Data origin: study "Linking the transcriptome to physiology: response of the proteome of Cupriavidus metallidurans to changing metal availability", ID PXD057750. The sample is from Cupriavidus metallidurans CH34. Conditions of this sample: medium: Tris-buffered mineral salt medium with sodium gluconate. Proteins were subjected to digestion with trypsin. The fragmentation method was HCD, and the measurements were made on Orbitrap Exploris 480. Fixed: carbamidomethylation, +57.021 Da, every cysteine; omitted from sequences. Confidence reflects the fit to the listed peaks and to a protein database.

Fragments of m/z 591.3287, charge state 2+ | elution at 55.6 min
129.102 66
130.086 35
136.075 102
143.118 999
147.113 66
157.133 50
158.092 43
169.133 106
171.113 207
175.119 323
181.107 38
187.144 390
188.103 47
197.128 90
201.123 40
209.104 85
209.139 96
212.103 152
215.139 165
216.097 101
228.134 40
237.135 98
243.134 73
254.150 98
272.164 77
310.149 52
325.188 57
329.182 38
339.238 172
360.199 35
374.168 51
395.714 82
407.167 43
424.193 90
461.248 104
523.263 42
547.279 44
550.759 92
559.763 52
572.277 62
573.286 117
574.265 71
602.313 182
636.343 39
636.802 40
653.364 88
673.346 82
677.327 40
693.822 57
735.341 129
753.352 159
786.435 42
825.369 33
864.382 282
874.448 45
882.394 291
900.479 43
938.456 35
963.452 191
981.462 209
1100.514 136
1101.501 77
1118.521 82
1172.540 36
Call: ALPNLAPSAEAK
Certainty: 0.90
PTMs: none
Chemical formula: C52H88N14O17
Theoretical neutral mass: 1180.6452 Da
Error: -2.0 ppm
Share of listed intensity explained: 9%
Bonds covered: 5 of 11
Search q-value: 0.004
From protein: Polymer-forming cytoskeletal protein (Rmet_0413, Q1LRC7)
Residues: 123-134
Protein's organism: Cupriavidus metallidurans
Precursor neutral mass: 1180.643 Da
Ion assignments: y6+ 602.313, y7+ 673.346, y1-H2O+ 129.102, y1+ 147.113, a2+ 157.133, y9+ 900.479, y8+ 786.435, y2-NH3+ 201.123, y3-H2O+ 329.182, y1-NH3+ 130.086